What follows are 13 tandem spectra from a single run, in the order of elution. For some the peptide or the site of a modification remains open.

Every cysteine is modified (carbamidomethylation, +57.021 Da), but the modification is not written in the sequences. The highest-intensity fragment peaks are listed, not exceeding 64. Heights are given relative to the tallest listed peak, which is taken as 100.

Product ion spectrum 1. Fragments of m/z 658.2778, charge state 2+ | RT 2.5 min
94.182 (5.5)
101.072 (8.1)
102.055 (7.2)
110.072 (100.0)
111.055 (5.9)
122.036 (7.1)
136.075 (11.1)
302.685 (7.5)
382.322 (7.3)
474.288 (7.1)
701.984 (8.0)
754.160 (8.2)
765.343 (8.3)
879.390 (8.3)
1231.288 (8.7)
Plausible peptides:
1) GSEYNDLM(ox)DQK [60%]
Ions assigned:
m/z 101.07: Q immonium
m/z 102.06: E immonium
m/z 136.08: Y immonium
m/z 765.34: y6
m/z 879.39: y7

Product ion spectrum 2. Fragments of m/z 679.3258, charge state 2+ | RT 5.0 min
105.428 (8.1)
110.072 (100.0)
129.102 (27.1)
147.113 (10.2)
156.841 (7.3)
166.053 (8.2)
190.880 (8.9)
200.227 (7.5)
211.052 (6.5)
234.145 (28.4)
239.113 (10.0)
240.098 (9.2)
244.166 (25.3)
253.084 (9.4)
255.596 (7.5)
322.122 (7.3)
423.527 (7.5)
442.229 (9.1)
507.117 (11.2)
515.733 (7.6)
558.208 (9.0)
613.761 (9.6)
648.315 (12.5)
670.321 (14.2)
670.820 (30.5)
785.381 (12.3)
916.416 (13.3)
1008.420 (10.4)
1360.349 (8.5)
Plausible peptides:
1) QEALMHADEVSK [90%]
Precursor mass error: +2.0 ppm
Bonds covered: 5 of 11
Stretches of unproven order: Q1-L4, A7-V10
Ions assigned:
m/z 110.07: H immonium
m/z 129.10: y1-H2O
m/z 147.11: y1
m/z 234.15: y2
m/z 240.10: b2-H2O
m/z 442.23: b4
m/z 648.32: y6
m/z 670.32: p-H2O++
m/z 670.82: p-NH3++
m/z 785.38: y7
m/z 916.42: y8
m/z 1008.42: b9-NH3

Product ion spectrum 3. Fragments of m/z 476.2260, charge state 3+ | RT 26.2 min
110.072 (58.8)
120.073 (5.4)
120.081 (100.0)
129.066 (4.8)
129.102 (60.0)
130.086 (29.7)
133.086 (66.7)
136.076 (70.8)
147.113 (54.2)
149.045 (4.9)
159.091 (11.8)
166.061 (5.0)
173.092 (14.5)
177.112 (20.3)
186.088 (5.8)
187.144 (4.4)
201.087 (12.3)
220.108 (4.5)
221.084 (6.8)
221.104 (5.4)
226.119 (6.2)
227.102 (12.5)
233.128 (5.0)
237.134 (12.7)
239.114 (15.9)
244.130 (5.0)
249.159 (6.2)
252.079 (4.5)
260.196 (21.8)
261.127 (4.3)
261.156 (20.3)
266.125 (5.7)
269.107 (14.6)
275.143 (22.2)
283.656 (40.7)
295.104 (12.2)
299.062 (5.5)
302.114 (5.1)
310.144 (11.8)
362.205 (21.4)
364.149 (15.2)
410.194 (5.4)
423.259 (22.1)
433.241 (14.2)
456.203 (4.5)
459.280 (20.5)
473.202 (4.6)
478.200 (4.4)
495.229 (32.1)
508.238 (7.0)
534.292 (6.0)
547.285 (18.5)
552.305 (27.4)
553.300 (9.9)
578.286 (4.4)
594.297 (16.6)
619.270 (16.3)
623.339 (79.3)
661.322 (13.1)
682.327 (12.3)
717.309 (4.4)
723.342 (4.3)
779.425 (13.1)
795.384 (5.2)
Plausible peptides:
1) YPETQFNNATNK [99%]
Precursor mass error: +2.6 ppm
Bonds covered: 8 of 11
Stretches of unproven order: Y1-P2, E3-Q5
Ions assigned:
m/z 120.08: F immonium
m/z 129.10: y1-H2O
m/z 130.09: y1-NH3
m/z 136.08: Y immonium
m/z 147.11: y1
m/z 173.09: y3-NH3++
m/z 233.13: a2
m/z 244.13: y2-NH3
m/z 261.13: b2
m/z 261.16: y2
m/z 362.21: y3
m/z 433.24: y4
m/z 473.20: b4-H2O
m/z 547.29: y5
m/z 619.27: b5
m/z 661.32: y6

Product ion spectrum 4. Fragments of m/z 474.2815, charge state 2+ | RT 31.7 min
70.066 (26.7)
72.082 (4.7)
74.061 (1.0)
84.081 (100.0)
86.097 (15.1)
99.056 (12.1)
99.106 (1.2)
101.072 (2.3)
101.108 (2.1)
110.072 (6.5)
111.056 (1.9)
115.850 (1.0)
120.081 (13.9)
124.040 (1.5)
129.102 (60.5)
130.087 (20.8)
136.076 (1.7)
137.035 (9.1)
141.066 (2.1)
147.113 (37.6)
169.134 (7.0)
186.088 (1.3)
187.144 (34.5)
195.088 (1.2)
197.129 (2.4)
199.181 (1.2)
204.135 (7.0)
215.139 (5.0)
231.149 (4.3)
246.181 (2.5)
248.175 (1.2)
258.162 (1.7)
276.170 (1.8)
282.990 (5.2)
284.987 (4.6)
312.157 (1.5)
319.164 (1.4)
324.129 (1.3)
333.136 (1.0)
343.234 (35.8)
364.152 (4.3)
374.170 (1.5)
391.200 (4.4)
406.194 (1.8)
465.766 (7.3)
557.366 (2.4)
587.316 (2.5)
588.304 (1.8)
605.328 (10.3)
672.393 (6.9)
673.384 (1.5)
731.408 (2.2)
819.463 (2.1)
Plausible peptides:
1) KFDTLPVK [99%]
Precursor mass error: -0.3 ppm
Bonds covered: 6 of 7
Stretches of unproven order: T4-L5
Ions assigned:
m/z 70.07: P immonium
m/z 72.08: V immonium
m/z 74.06: T immonium
m/z 84.08: K-NH3 immonium
m/z 86.10: L/I immonium
m/z 101.11: a1
m/z 120.08: F immonium
m/z 129.10: y1-H2O
m/z 130.09: y1-NH3
m/z 147.11: y1
m/z 169.13: int. PV-CO
m/z 187.14: int. TL-CO
m/z 197.13: int. PV
m/z 215.14: int. TL
m/z 246.18: y2
m/z 248.18: a2
m/z 258.16: b2-H2O
m/z 276.17: b2
m/z 343.23: y3
m/z 364.15: int. FDT
m/z 374.17: b3-NH3
m/z 391.20: b3
m/z 465.77: p-NH3++
m/z 557.37: y5
m/z 587.32: b5-H2O
m/z 588.30: b5-NH3
m/z 605.33: b5
m/z 672.39: y6
m/z 819.46: y7

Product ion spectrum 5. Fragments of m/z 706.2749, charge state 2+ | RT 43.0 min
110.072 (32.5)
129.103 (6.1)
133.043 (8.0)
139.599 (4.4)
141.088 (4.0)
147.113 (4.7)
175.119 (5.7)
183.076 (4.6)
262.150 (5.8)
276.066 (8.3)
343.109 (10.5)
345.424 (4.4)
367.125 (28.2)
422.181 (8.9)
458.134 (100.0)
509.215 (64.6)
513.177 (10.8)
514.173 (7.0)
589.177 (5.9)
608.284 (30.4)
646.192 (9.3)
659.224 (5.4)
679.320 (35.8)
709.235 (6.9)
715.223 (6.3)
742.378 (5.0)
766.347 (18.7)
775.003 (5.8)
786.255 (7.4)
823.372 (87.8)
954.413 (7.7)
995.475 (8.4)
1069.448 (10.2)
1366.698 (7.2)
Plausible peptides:
1) (pyro)-QACDMGSAVSCSR [99%]
Precursor mass error: +1.9 ppm
Bonds covered: 11 of 12
Stretches of unproven order: Q1-A2
Ions assigned:
m/z 133.04: C(cam) immonium
m/z 175.12: y1
m/z 183.08: b2
m/z 262.15: y2
m/z 276.07: int. CD
m/z 343.11: b3
m/z 422.18: y3
m/z 458.13: b4
m/z 509.22: y4
m/z 589.18: b5
m/z 608.28: y5
m/z 646.19: b6
m/z 679.32: y6
m/z 715.22: b7-H2O
m/z 766.35: y7
m/z 786.26: b8-H2O
m/z 823.37: y8
m/z 954.41: y9
m/z 1069.45: y10

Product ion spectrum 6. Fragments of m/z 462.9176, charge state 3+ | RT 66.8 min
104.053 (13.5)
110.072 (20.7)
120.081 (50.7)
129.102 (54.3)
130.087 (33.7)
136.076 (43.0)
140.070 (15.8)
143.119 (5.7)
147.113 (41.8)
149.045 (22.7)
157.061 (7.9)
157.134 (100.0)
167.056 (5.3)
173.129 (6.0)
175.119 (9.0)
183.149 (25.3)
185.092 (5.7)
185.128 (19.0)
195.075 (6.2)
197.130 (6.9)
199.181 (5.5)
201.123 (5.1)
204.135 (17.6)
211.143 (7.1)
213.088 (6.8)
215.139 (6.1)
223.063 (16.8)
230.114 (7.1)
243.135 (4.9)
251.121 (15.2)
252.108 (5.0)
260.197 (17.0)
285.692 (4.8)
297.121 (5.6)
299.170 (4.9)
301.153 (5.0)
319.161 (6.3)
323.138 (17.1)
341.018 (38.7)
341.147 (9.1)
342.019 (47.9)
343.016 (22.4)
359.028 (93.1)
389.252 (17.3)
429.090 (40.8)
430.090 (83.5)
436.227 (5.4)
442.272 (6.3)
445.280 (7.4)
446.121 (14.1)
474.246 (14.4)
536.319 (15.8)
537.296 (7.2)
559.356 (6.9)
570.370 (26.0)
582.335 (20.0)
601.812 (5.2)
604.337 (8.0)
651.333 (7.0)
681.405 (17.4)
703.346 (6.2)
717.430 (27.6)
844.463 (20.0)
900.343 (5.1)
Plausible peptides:
1) ALETQYVHNALK [99%]
Precursor mass error: +0.5 ppm
Bonds covered: 8 of 11
Stretches of unproven order: A1-L2, T4-Q5, N9-A10
Ions assigned:
m/z 110.07: H immonium
m/z 129.10: y1-H2O
m/z 130.09: y1-NH3
m/z 136.08: Y immonium
m/z 147.11: y1
m/z 157.13: a2
m/z 185.13: b2
m/z 260.20: y2
m/z 299.17: int. NAL
m/z 436.23: int. HNAL
m/z 445.28: y4
m/z 537.30: y9++
m/z 582.34: y5
m/z 601.81: y10++
m/z 681.41: y6
m/z 844.46: y7

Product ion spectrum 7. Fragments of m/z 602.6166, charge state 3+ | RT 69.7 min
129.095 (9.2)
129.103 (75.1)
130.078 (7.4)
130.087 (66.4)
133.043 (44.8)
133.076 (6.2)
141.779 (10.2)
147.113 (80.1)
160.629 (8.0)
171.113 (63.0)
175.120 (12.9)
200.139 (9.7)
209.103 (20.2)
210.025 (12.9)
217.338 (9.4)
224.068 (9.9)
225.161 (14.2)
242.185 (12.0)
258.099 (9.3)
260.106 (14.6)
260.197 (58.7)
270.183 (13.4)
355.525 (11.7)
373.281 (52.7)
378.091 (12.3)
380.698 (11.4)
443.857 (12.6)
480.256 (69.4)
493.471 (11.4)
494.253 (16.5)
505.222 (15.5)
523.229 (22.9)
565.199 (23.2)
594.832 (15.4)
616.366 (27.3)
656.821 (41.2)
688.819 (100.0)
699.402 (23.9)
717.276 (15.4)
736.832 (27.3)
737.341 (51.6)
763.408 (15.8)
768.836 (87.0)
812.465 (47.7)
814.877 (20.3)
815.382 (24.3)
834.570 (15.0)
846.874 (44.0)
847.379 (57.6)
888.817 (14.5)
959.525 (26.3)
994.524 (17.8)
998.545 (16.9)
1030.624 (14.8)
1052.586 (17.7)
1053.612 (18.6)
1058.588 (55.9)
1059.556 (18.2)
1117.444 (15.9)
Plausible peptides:
1) IGVCGCTASHM(ox)GADILK [99%]
Precursor mass error: +0.5 ppm
Bonds covered: 10 of 16
Stretches of unproven order: G5-A8, S9-H10, G12-D14
Ions assigned:
m/z 129.10: y1-H2O
m/z 130.09: y1-NH3
m/z 133.04: C(cam) immonium
m/z 147.11: y1
m/z 171.11: b2
m/z 242.19: a3
m/z 260.20: y2
m/z 270.18: b3
m/z 373.28: y3
m/z 378.09: int. CGC
m/z 494.25: y9++
m/z 616.37: y6
m/z 656.82: y13-CH4SO++
m/z 688.82: y13++
m/z 699.40: y7-CH4SO
m/z 717.28: b14++
m/z 736.83: y14-CH4SO++
m/z 763.41: y7
m/z 768.84: y14++
m/z 814.88: y16-CH4SO++
m/z 815.38: y16-CH4SO++ iso1
m/z 846.87: y16++
m/z 847.38: y16++ iso1

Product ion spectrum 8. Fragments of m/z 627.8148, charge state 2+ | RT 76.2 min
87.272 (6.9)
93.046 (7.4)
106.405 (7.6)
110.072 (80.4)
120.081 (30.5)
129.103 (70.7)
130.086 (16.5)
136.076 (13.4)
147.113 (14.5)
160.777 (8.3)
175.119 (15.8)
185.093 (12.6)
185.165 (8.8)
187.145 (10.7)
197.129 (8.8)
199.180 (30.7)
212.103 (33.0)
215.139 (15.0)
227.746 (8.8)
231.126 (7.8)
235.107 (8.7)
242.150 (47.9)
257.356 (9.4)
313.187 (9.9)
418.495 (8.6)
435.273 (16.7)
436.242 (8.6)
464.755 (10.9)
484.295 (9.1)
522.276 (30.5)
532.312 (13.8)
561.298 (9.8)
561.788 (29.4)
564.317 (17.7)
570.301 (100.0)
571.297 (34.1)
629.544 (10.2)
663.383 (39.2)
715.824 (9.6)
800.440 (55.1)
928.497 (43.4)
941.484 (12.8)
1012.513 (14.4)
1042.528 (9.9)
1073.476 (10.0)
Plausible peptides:
1) DPNGAHVEFLR [99%]
Precursor mass error: -0.2 ppm
Bonds covered: 8 of 10
Stretches of unproven order: P2-N3, F9-L10
Ions assigned:
m/z 110.07: H immonium
m/z 120.08: F immonium
m/z 175.12: y1
m/z 185.09: a2
m/z 212.10: int. PN
m/z 435.27: y3
m/z 436.24: y7++
m/z 464.76: y8++
m/z 561.30: y10-H2O++
m/z 561.79: y10-NH3++
m/z 564.32: y4
m/z 570.30: y10++
m/z 663.38: y5
m/z 800.44: y6
m/z 928.50: y8

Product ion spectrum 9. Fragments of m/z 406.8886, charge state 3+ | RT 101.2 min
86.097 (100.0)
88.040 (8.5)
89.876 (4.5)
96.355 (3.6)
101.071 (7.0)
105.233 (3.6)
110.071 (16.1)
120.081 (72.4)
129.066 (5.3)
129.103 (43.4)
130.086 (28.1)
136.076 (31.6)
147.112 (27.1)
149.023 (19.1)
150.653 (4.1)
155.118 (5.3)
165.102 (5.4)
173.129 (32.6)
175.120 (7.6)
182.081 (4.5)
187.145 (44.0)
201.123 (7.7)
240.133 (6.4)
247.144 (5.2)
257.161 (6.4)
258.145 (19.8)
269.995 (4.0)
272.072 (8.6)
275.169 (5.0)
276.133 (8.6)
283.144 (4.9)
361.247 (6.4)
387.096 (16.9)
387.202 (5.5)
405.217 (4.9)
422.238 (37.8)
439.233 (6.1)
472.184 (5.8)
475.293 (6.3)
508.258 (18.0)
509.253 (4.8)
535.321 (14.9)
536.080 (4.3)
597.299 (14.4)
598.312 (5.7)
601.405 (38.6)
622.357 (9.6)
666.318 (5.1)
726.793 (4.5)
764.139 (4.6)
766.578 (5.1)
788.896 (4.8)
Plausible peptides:
1) KFYSASLFQK [99%]
Precursor mass error: -0.4 ppm
Bonds covered: 6 of 9
Stretches of unproven order: K1-Y3, S4-A5
Ions assigned:
m/z 86.10: L/I immonium
m/z 101.07: Q immonium
m/z 120.08: F immonium
m/z 129.10: y1-H2O
m/z 130.09: y1-NH3
m/z 136.08: Y immonium
m/z 147.11: y1
m/z 173.13: int. SL-CO
m/z 201.12: int. SL
m/z 257.16: y2-H2O
m/z 258.15: y2-NH3
m/z 275.17: y2
m/z 276.13: int. FQ
m/z 405.22: y3-NH3
m/z 422.24: y3
m/z 439.23: b3
m/z 508.26: b4-H2O
m/z 535.32: y4
m/z 597.30: b5
m/z 622.36: y5
m/z 666.32: b6-H2O

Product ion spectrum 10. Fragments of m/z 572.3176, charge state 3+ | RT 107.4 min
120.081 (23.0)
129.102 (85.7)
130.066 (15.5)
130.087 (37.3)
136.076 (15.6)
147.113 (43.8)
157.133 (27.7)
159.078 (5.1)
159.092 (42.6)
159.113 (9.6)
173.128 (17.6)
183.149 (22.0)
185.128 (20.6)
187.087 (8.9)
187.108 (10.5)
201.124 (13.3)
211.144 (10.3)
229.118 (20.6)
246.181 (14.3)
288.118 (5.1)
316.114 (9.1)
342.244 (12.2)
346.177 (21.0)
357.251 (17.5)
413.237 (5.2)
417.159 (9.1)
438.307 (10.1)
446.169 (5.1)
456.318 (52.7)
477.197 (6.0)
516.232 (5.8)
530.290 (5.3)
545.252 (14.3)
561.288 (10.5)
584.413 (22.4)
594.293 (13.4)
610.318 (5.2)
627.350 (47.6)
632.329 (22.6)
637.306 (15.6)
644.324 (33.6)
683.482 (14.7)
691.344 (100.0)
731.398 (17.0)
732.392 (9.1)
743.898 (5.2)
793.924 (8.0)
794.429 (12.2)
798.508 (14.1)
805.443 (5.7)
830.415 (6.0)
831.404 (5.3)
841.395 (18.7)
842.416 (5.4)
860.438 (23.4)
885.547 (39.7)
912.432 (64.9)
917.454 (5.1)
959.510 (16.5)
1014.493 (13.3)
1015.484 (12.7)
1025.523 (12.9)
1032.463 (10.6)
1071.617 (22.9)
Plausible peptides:
1) KTGEEVWSDVKPIVK [99%]
Precursor mass error: +0.5 ppm
Bonds covered: 10 of 14
Stretches of unproven order: T2-E5, P12-I13
Ions assigned:
m/z 129.10: y1-H2O
m/z 130.09: y1-NH3
m/z 147.11: y1
m/z 159.09: W immonium
m/z 246.18: y2
m/z 288.12: int. TGE
m/z 316.11: int. GEE
m/z 342.24: y6++
m/z 417.16: int. TGEE
m/z 438.31: y4-H2O
m/z 456.32: y4
m/z 545.25: b5
m/z 584.41: y5
m/z 644.32: b6
m/z 683.48: y6
m/z 793.92: y14++
m/z 794.43: y14++ iso1
m/z 798.51: y7
m/z 885.55: y8
m/z 1032.46: b9
m/z 1071.62: y9
Probably co-isolated: TGGNHGIGFAIPSNM(ox)VK, charge 3, m/z 572.62; its peaks: b2 159.08, y5 594.29, b7 637.31, y6 691.34, b9 841.40, b10 912.43, b11 1025.52

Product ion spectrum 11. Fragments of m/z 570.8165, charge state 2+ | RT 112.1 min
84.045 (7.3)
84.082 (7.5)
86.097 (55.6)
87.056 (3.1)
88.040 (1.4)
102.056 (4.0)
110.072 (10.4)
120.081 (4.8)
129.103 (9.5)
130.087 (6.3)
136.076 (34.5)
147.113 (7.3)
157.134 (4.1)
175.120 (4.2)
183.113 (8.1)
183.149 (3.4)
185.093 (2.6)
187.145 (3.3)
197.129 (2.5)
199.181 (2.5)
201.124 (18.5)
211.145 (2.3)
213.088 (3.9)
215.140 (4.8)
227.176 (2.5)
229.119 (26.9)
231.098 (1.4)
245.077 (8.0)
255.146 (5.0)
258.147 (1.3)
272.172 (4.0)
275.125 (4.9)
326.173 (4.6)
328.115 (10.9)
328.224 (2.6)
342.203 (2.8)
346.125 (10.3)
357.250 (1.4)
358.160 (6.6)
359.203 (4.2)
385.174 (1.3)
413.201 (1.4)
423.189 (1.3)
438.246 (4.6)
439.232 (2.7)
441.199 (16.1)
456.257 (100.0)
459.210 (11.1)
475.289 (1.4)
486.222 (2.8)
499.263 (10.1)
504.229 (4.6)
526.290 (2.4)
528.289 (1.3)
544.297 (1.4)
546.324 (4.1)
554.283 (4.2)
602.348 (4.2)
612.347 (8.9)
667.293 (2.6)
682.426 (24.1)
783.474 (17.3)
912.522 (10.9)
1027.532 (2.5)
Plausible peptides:
1) IDETLLPSPR [99%]
Precursor mass error: -0.2 ppm
Bonds covered: 7 of 9
Stretches of unproven order: I1-D2
Ions assigned:
m/z 84.05: E-H2O immonium
m/z 86.10: L/I immonium
m/z 88.04: D immonium
m/z 102.06: E immonium
m/z 175.12: y1
m/z 183.15: int. LP-CO
m/z 185.09: int. PS
m/z 187.15: int. TL-CO
m/z 197.13: int. TL-H2O
m/z 199.18: int. LL-CO
m/z 201.12: a2
m/z 211.15: int. LP
m/z 213.09: int. ET-H2O
m/z 215.14: int. TL
m/z 227.18: int. LL
m/z 229.12: b2
m/z 231.10: int. ET
m/z 245.08: int. DE
m/z 255.15: y2-NH3
m/z 272.17: y2
m/z 328.12: int. DET-H2O
m/z 328.22: int. TLL
m/z 346.13: int. DET
m/z 358.16: b3
m/z 359.20: y3
m/z 438.25: y4-H2O
m/z 439.23: y4-NH3
m/z 441.20: b4-H2O
m/z 456.26: y4
m/z 459.21: b4
m/z 554.28: b5-H2O
m/z 682.43: y6
m/z 783.47: y7
m/z 912.52: y8

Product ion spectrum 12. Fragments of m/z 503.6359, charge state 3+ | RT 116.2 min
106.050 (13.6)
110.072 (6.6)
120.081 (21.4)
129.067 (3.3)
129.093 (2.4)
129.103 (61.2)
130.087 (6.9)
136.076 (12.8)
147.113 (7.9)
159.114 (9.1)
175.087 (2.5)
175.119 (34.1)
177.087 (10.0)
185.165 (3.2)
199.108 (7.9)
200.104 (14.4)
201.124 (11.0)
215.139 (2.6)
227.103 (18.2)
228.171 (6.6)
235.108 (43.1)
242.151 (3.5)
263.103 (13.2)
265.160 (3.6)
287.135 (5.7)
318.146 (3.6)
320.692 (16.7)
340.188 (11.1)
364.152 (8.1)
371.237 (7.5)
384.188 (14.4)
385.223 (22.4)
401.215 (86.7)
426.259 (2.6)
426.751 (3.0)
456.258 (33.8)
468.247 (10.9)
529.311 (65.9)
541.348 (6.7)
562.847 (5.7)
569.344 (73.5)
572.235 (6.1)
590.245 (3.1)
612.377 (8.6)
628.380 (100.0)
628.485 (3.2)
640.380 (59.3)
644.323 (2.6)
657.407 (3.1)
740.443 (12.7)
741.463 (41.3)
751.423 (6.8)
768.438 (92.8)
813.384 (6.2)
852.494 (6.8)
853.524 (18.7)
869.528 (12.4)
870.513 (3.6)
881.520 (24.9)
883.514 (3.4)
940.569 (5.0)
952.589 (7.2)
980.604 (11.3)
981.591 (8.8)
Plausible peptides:
1) RLDALAQIVKPER [99%]
Precursor mass error: +1.6 ppm
Bonds covered: 9 of 12
Stretches of unproven order: R1-D3, P11-E12
Ions assigned:
m/z 175.12: y1
m/z 199.11: int. PE-CO
m/z 200.10: int. AQ
m/z 227.10: int. PE
m/z 228.17: int. VK
m/z 242.15: int. QI
m/z 265.16: y4++
m/z 287.14: y2-NH3
m/z 320.69: b6++
m/z 371.24: y6++
m/z 384.19: y3-NH3
m/z 385.22: b3
m/z 401.22: y3
m/z 426.26: y7-H2O++
m/z 426.75: y7-NH3++
m/z 456.26: b4
m/z 529.31: y4
m/z 541.35: a5
m/z 562.85: y10++
m/z 569.34: b5
m/z 628.38: y5
m/z 640.38: b6
m/z 740.44: a7
m/z 741.46: y6
m/z 768.44: b7
m/z 852.49: y7-NH3
m/z 853.52: a8
m/z 869.53: y7
m/z 881.52: b8
m/z 940.57: y8
m/z 980.60: b9

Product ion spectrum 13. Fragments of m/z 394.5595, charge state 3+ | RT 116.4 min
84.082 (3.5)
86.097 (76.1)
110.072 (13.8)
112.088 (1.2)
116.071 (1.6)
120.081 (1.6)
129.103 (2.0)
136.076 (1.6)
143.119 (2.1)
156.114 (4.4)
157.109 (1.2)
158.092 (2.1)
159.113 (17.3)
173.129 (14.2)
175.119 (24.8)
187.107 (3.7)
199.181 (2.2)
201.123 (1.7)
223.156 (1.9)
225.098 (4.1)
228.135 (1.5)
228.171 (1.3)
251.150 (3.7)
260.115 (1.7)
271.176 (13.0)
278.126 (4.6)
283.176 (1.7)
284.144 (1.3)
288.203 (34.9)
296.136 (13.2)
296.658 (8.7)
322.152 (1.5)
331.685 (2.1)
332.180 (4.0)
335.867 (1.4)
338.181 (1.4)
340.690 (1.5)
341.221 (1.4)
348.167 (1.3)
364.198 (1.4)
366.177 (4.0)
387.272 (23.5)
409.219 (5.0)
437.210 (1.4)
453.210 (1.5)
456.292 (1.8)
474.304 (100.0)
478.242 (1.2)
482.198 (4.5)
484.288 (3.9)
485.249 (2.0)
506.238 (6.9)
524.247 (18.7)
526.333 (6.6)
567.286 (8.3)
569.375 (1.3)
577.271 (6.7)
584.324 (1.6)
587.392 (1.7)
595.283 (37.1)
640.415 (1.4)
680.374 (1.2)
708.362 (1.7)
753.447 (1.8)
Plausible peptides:
1) ASHIDALSVLR [99%]
Precursor mass error: +0.2 ppm
Bonds covered: 8 of 10
Stretches of unproven order: A1-H3
Ions assigned:
m/z 86.10: L/I immonium
m/z 110.07: H immonium
m/z 112.09: R-NH3 immonium
m/z 157.11: y1-H2O
m/z 158.09: y1-NH3
m/z 159.11: int. SV-CO
m/z 173.13: int. LS-CO
m/z 175.12: y1
m/z 187.11: int. SV
m/z 201.12: int. LS
m/z 223.16: int. HI-CO
m/z 225.10: int. SH
m/z 251.15: int. HI
m/z 271.18: y2-NH3
m/z 278.13: b3-H2O
m/z 288.20: y2
m/z 296.14: b3
m/z 338.18: int. SHI
m/z 366.18: int. HID
m/z 387.27: y3
m/z 409.22: b4
m/z 453.21: int. SHID
m/z 456.29: y4-H2O
m/z 474.30: y4
m/z 506.24: b5-H2O
m/z 524.25: b5
m/z 567.29: a6
m/z 569.38: y5-H2O
m/z 577.27: b6-H2O
m/z 587.39: y5
m/z 595.28: b6
m/z 640.42: y6-H2O
m/z 680.37: a7
m/z 708.36: b7

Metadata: Enzyme used for proteolysis: trypsin.